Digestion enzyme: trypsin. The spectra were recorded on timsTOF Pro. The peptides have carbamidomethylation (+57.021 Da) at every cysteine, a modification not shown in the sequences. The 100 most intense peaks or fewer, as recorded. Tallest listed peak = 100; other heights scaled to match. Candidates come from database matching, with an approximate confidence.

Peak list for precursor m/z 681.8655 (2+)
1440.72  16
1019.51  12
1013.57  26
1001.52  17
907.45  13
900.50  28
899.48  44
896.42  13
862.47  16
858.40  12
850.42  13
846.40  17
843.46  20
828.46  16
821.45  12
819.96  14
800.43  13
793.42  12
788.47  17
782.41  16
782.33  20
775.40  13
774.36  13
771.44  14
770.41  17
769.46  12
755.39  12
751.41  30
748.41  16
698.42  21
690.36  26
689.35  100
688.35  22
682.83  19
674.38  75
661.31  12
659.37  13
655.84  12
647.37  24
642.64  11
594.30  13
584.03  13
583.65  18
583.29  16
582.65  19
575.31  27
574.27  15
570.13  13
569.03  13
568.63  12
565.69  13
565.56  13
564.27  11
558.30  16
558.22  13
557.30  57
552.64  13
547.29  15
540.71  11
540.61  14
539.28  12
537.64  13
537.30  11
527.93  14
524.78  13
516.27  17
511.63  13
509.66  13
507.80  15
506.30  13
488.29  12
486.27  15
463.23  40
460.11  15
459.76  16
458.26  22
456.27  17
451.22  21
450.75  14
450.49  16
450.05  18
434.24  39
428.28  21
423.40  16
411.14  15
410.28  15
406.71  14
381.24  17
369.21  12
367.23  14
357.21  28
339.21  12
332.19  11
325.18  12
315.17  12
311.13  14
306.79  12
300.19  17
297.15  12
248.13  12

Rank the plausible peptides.
LVSGVFAPQIFAN
ID confidence: near certain, 99%
Lower-ranked matches: none in contention

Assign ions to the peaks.
689.35 y6, 907.45 y8, 300.19 b3, 357.21 b4, 456.27 b5, 674.38 b7, 899.48 b9, 428.28 a5, 900.50 b9 M+1

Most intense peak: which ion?
The ion observed at m/z 689.35 is y6. It represents the last 6 residues (PQIFAN), charge 1+.

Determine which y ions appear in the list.
y6 and y8.